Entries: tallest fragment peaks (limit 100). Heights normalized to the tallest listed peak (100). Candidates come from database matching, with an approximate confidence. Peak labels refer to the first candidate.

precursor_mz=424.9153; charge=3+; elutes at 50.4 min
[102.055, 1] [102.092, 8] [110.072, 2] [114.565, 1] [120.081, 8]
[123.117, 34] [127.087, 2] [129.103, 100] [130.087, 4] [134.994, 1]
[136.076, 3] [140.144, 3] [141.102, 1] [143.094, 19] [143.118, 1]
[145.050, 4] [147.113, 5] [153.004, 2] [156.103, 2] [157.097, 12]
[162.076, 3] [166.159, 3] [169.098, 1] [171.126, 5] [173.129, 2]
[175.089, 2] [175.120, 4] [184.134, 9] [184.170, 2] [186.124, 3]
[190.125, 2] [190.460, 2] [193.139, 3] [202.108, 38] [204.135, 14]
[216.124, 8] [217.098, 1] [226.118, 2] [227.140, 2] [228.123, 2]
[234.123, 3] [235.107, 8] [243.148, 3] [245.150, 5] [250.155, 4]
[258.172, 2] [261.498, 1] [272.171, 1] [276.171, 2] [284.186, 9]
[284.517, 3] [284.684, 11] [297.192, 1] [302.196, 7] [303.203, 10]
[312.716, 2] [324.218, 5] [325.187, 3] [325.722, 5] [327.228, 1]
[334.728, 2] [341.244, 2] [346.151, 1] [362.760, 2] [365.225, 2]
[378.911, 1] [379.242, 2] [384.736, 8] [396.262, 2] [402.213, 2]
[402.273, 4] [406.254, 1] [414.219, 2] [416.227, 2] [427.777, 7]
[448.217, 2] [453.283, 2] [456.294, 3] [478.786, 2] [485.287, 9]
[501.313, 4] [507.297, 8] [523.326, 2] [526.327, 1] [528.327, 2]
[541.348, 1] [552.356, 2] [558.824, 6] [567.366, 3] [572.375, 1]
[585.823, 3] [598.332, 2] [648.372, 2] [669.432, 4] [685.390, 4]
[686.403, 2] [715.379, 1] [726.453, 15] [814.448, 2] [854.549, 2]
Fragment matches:
a2	129.103
y8	726.453
y2	204.135
b2	157.097
y3	303.203
imm F	120.081
y9^2	427.777
y11^2	558.824
y1	147.113
y10^2	501.313
y7	669.432
y1-NH3	130.087
y4	402.273
GPGL internal	325.187
y2-H2O	186.124
y9	854.549
DFKG internal	448.217
PGLVVG internal	523.326
y6	572.375
Peptide: GVDFKGPGLVVGK
ID confidence: 99%
Monoisotopic mass: 1271.7238 Da
Matched intensity: 39%
Cleavages seen: 10 of 12
Protein: TLDc domain-containing protein (Esi_0010_0088, D8LBZ9)
Residues: 170-182
Organism: Ectocarpus siliculosus
Measured neutral mass: 1271.724 Da
Residues the ladder does not order: G1-V2, G8-L9

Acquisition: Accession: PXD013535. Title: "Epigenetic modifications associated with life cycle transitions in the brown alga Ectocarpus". The origin of the sample is Ectocarpus siliculosus. Sample conditions: strain: Ec32; material: histones from isolated nuclei; extract: acid-extracted histones, SDS-PAGE gel band, protease digest. Protein cleavage by trypsin. Instrument used: Q Exactive HF-X. Fragmentation used: HCD.